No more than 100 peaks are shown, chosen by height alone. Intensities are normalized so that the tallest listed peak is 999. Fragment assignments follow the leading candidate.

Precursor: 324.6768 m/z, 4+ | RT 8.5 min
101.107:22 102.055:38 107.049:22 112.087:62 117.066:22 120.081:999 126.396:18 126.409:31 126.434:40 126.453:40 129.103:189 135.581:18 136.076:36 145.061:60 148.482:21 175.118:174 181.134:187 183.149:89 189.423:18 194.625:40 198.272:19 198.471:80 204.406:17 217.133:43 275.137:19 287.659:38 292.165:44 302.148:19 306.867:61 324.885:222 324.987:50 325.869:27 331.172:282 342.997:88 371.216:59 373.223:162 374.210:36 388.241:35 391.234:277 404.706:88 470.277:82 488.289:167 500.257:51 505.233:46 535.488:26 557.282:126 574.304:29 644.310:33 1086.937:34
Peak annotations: a1 at 101.11; imm E at 102.06; imm R-NH3 at 112.09; SG-CO internal at 117.07; imm F at 120.08; imm Y at 136.08; SG internal at 145.06; y1 at 175.12; y3++ at 194.63; b2-NH3 at 275.14; y5++ at 287.66; b2 at 292.17; y6++ at 331.17; y3-NH3 at 371.22; b3-H2O at 373.22; b3-NH3 at 374.21; y3 at 388.24; b3 at 391.23; y7++ at 404.71; b4-H2O at 470.28; b4 at 488.29; y4-NH3 at 500.26; y5-NH3 at 557.28; y5 at 574.30; y6-NH3 at 644.31
Potential peptides:
1. KYVPFSGEGRR (0.99)
Mods: none; Bond coverage: 7 of 10; Source protein: UBX domain-containing protein 1 (SMACR_03176, A0A8S8ZYP6); Residues: 296-306; Precursor neutral mass: 1294.678 Da

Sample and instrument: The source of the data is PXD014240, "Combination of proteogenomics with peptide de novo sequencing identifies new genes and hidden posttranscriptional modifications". The sample was taken from Sordaria macrospora. Protein cleavage by trypsin.